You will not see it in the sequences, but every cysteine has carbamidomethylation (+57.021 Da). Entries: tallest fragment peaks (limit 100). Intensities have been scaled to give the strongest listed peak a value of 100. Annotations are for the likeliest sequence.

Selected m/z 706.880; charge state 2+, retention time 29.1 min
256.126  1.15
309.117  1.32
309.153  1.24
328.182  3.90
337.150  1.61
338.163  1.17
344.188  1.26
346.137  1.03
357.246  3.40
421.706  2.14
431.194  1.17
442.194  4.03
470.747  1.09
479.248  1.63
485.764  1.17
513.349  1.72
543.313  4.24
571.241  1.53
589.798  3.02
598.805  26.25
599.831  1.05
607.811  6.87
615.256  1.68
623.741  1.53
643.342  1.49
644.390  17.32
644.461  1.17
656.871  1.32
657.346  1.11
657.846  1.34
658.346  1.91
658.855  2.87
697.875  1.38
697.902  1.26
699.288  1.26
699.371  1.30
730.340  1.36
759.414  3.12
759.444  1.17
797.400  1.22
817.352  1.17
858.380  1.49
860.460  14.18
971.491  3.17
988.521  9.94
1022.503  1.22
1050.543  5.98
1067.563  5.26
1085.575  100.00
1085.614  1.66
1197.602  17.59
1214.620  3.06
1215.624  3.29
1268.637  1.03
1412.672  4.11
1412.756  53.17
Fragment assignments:
mz,ion
357.246,y3
513.349,y4
644.390,y5
759.414,y6
860.460,y7
988.521,y8
1085.575,y9
1214.620,y10
607.811,y10++
657.346,y11++
328.182,b3
971.491,y8-NH3
485.764,y8-H2O++
1067.563,y9-H2O
598.805,y10-H2O++
697.875,precursor-H2O++
1412.756,precursor
442.194,PQTD internal
657.846,y11++ isotope
658.346,y11++ 2nd isotope
1215.624,y10 isotope
Top hit: VVEPQTDMRPIK [confident]
Calculated monoisotopic mass: 1411.7493 Da
Matched intensity: 78%
Order not shown by the fragments: P10-K12

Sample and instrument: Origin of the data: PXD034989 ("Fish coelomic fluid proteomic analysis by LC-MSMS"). Proteins were subjected to digestion with trypsin. Tandem mass spectra were obtained on timsTOF Pro.